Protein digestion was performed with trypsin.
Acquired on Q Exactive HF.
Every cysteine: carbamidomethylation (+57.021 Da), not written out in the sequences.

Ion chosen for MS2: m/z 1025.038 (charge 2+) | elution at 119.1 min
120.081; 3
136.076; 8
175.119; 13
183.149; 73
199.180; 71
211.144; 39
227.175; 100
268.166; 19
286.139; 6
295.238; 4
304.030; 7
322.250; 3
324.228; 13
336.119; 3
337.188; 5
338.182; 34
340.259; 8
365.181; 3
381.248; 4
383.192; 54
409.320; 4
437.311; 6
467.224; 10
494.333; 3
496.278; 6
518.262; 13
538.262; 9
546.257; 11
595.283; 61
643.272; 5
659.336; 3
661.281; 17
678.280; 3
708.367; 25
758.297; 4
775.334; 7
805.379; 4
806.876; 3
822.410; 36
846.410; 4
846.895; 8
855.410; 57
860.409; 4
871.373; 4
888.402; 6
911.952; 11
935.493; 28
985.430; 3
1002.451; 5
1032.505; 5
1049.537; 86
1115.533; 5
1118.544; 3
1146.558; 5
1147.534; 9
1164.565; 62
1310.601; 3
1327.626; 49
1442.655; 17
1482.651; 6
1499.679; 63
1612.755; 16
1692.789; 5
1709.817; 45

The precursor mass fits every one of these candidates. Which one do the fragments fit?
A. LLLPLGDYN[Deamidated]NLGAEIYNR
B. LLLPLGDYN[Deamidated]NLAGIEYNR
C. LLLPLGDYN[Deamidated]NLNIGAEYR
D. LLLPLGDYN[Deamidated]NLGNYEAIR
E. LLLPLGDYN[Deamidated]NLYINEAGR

Chosen: C (LLLPLGDYN[Deamidated]NLNIGAEYR).

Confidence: firm, 99%
Peak identities: 136.076 is Imm-Y, 175.119 is y1, 183.149 is internal-LP-CO, 199.180 is a2, 211.144 is internal-LP, 227.175 is b2, 268.166 is internal-PLG, 286.139 is internal-LGD, 322.250 is b3-H2O, 324.228 is internal-LLP, 336.119 is internal-GDY, 338.182 is y2, 340.259 is b3, 381.248 is internal-LPLG, 383.192 is internal-PLGD, 409.320 is a4, 437.311 is b4, 467.224 is y3, 538.262 is y4, 546.257 is internal-PLGDY, 595.283 is y5, 661.281 is internal-PLGDYN[Deamidated], 708.367 is y6, 805.379 is y7-NH3, 806.876 is y14 2+, 822.410 is y7, 846.410 is y15-H2O 2+, 846.895 is y15-NH3 2+, 855.410 is y15 2+, 911.952 is y16 2+, 935.493 is y8, 1032.505 is y9-NH3, 1049.537 is y9, 1146.558 is y10-H2O, 1147.534 is y10-NH3, 1164.565 is y10, 1310.601 is y11-NH3, 1327.626 is y11, 1442.655 is y12, 1482.651 is y13-NH3, 1499.679 is y13, 1612.755 is y14, 1692.789 is y15-NH3, 1709.817 is y15